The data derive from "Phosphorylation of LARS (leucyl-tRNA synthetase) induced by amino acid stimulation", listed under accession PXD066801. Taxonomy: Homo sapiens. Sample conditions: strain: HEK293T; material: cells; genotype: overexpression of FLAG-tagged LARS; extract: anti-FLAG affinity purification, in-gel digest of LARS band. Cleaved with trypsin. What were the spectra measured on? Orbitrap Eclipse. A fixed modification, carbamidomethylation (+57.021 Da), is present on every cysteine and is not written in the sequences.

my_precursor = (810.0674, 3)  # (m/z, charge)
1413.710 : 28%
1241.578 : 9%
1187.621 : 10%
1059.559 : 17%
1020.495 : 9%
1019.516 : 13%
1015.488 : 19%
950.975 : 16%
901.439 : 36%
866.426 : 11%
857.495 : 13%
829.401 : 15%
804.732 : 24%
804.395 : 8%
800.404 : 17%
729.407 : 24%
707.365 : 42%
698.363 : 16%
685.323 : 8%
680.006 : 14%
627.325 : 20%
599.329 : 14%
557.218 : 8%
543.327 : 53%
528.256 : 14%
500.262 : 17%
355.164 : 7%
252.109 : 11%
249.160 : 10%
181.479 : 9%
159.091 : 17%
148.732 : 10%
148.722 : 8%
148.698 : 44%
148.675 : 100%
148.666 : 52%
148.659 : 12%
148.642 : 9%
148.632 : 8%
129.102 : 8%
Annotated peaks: 543.327: y5, 729.407: y6, 857.495: y7, 1059.559: y9, 1187.621: y10, 1413.710: y12, 707.365: y12(2+), 800.404: y13(2+), 901.439: y15(2+), 950.975: y16(2+), 1019.516: y17(2+), 680.006: y17(3+), 528.256: b4, 627.325: b5, 698.363: b6, 829.401: b7, 1015.488: b8, 1241.578: b10, 685.323: b11(2+), 249.160: a2, 500.262: a4, 599.329: a5, 804.395: precursor-NH3(3+), 252.109: int NH, 355.164: int PEQ, 557.218: int PEQSD, 159.091: W immonium
Top hit: LYNHVAMWPEQSDKWPTAVR
ID confidence: almost certain, 99%
Mods: none | Elemental formula: C111H162N30O30S | Calculated monoisotopic mass: 2427.1794 Da | Intensity explained: 61% | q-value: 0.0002 | Taxon: Homo sapiens | Precursor neutral mass: 2427.180 Da | Cleavage: one end was not made by the enzyme | Residues the ladder does not order: L1-N3, P9-E10, S12-D13, P16-R20